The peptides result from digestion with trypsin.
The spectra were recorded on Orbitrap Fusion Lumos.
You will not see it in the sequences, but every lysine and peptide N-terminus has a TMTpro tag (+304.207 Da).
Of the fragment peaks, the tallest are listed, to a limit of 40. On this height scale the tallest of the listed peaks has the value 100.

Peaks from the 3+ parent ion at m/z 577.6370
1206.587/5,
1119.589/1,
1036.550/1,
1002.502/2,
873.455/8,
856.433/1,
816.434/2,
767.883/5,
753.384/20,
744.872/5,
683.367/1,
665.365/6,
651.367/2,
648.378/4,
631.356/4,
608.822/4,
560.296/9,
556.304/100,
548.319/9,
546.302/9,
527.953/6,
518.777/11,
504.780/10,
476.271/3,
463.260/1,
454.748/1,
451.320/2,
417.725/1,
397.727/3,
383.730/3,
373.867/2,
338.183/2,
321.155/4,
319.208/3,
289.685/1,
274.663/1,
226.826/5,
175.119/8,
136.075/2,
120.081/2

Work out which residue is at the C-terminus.
R, arginine.

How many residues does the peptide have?
It has 12 residues.

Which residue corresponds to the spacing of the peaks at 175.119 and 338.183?
gap=163.064; residue=tyrosine (Y); residue mass=163.063

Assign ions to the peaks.
* 175.12 = y1
* 338.18 = y2
* 548.32 = y4
* 274.66 = y4^2
* 397.73 = b4^2
* 454.75 = b6^2
* 1036.55 = b7
* 518.78 = b7^2
* 321.16 = y2-17
* 631.36 = y5-64
* 816.43 = y7-64
* 873.46 = y8-64
* 1002.50 = y9-64
* 1206.59 = y11-64
* 648.38 = b3-17
* 417.73 = b5-17^2
* 1119.59 = b8-64
* 556.30 = parent-64^3
* 120.08 = imm(F)
* 136.08 = imm(Y)

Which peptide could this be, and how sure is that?
RGFEGGQM[+15.9949]PLYR - 99%